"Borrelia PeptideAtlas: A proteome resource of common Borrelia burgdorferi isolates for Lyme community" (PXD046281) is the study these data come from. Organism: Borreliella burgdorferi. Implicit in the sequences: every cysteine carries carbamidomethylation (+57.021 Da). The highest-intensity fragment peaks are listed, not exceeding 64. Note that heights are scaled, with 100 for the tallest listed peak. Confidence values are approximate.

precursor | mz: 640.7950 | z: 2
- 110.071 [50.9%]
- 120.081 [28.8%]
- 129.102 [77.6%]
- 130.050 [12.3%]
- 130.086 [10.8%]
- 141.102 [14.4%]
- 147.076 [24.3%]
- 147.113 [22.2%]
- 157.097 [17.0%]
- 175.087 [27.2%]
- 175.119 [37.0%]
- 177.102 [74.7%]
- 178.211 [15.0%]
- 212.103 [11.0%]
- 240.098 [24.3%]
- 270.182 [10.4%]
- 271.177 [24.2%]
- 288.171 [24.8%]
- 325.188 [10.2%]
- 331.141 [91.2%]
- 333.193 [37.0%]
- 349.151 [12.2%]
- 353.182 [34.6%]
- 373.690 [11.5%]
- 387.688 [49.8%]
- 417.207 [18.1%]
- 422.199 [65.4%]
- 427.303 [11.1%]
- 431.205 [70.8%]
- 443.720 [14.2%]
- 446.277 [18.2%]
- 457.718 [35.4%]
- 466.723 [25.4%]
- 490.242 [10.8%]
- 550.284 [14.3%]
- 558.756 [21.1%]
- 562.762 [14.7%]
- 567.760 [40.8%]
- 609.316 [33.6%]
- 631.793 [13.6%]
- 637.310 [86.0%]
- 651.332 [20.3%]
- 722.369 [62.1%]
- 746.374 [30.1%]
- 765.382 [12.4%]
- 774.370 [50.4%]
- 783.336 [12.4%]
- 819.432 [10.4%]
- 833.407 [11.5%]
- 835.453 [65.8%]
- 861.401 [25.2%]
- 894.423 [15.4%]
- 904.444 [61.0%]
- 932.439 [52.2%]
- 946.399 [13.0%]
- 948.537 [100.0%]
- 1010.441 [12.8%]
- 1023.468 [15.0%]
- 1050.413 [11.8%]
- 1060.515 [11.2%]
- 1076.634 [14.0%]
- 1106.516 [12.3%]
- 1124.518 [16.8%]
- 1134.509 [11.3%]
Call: RGEFFHSAW[Oxidation]Q
Confidence in the match: 99%
Matched intensity: 49%
Bond coverage: 6 of 9
Fragment annotation: 147.076 = y1; 349.151 = y2; 490.242 = b4; 637.310 = b5; 774.370 = b6; 387.688 = b6++; 861.401 = b7; 431.205 = b7++; 932.439 = b8; 466.723 = b8++; 1134.509 = b9; 567.760 = b9++; 130.050 = y1-NH3; 331.141 = y2-H2O; 422.199 = b7-H2O++; 457.718 = b8-H2O++; 558.756 = b9-H2O++; 609.316 = a5; 746.374 = a6; 833.407 = a7; 904.444 = a8; 1106.516 = a9; 631.793 = p-H2O++; 110.071 = immonium H; 120.081 = immonium F